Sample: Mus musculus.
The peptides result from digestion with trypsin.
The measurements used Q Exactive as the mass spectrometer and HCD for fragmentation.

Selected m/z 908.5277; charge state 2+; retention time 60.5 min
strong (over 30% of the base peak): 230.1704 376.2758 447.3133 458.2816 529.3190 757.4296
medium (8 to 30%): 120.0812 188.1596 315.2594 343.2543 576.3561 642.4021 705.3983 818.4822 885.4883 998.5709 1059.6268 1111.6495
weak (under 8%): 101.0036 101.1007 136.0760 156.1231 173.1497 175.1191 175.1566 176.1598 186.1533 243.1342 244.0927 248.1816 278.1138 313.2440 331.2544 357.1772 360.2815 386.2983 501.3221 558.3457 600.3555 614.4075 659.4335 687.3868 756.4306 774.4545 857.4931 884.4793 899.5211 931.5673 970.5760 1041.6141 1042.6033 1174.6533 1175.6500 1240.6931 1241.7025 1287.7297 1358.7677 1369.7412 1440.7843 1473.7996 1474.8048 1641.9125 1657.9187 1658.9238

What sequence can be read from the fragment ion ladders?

The precursor appears at m/z 908.5277 with charge 2+; its neutral mass is 1815.041 Da.

y ladder as read from the C-terminus, with water plus a proton (19.018) as the base:
y1 376.2758: +357.2580 = K(+229.16)
y2 447.3133: +71.0375 = A
y3 576.3561: +129.0428 = E
y4 705.3983: +129.0422 = E
y5 818.4822: +113.0839 = L/I
y6 931.5673: +113.0851 = L/I
y7 1059.6268: +128.0595 = Q
y8 1174.6533: +115.0265 = D
y9 1287.7297: +113.0764 = L/I
y10 1358.7677: +71.0380 = A
y11 1473.7996: +115.0319 = D
What is left from the last y ion to MH+: 342.25 = L/I with the terminal +229.16

From the N-terminus, the b series, with one proton (1.007) as its origin:
b1 343.2543: +342.2470 = L/I with the terminal +229.16
b2 458.2816: +115.0273 = D
b3 529.3190: +71.0374 = A
b4 642.4021: +113.0831 = L/I
b5 757.4296: +115.0275 = D
b6 885.4883: +128.0587 = Q
b7 998.5709: +113.0826 = L/I
b8 1111.6495: +113.0786 = L/I
b9 1240.6931: +129.0436 = E
b10 1369.7412: +129.0481 = E
b11 1440.7843: +71.0431 = A
Whole peptide (MH+, less water) minus the last b ion: 357.25 = K(+229.16)

The matched peptide reads [+229.1629]-LDALDQLLEEAK[+229.1629] and has a calculated mass of 1815.040 Da. The steps do not tell L from I, so the letters chosen there are not shown by the ladders.

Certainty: confident
Identified fragments:
376.2758: y1
447.3133: y2
576.3561: y3
705.3983: y4
818.4822: y5
931.5673: y6
1059.6268: y7
1174.6533: y8
1287.7297: y9
1358.7677: y10
1473.7996: y11
343.2543: b1
458.2816: b2
529.3190: b3
642.4021: b4
757.4296: b5
885.4883: b6
998.5709: b7
1111.6495: b8
1240.6931: b9
1369.7412: b10
1440.7843: b11
558.3457: y3-H2O
687.3868: y4-H2O
1041.6141: y7-H2O
1042.6033: y7-NH3
315.2594: a1
501.3221: a3
614.4075: a4
857.4931: a6
970.5760: a7
899.5211: prec-H2O²⁺
243.1342: internal LE
244.0927: internal DQ
357.1772: internal LDQ
230.1704: cleaved tag
1175.6500: y8 isotope
1241.7025: b9 isotope
1474.8048: y11 isotope